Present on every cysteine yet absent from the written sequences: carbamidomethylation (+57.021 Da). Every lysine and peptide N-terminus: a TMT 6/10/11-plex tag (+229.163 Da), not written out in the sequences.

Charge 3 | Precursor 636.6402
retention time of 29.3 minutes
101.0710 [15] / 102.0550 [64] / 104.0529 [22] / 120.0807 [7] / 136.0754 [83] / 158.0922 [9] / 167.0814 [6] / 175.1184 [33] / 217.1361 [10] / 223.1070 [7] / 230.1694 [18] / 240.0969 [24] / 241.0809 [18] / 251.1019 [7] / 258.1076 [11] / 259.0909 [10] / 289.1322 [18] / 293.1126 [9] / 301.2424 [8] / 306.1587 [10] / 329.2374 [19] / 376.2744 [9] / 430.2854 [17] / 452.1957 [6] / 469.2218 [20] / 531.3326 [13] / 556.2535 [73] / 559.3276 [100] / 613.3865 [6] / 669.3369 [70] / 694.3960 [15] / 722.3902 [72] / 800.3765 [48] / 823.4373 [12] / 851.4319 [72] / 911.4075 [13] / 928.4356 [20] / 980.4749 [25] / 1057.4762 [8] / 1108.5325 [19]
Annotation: 175.1184 y1 +R; 306.1587 y2 +M; 469.2218 y3 +Y; 556.2535 y4 +S; 669.3369 y5 +L; 800.3765 y6 +M; 928.4356 y7 +Q; 1057.4762 y8 +E; 329.2374 b1 +V; 430.2854 b2 +T; 559.3276 b3 +E; 722.3902 b4 +Y; 851.4319 b5 +E; 980.4749 b6 +E; 1108.5325 b7 +Q; 158.0922 y1-NH3; 289.1322 y2-NH3; 452.1957 y3-NH3; 911.4075 y7-NH3; 301.2424 a1; 531.3326 a3; 694.3960 a4; 823.4373 a5; 223.1070 int SY-CO; 240.0969 int EQ-H2O; 241.0809 int EE-H2O; 251.1019 int SY; 258.1076 int EQ; 259.0909 int EE; 293.1126 int EY; 101.0710 immonium Q; 102.0550 immonium E; 104.0529 immonium M; 136.0754 immonium Y; 230.1694 cleaved tag
Putative peptide: VTEYEEQMLSYMR
Posterior probability: 0.99
Formula: C80[13C]4H131N18[15N]O27S2
Theoretical neutral mass: 1906.9008 Da
Precursor mass error: -1.1 ppm
Share of listed intensity explained: 96%
Bond coverage: 12 of 12
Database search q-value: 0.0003
Source protein: ATP synthase subunit alpha (atpA, A0A222ESU1)
Protein positions: 461-473

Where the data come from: The material is from Qipengyuania flava. Digestion: trypsin. Instrument: Q Exactive Plus, HCD.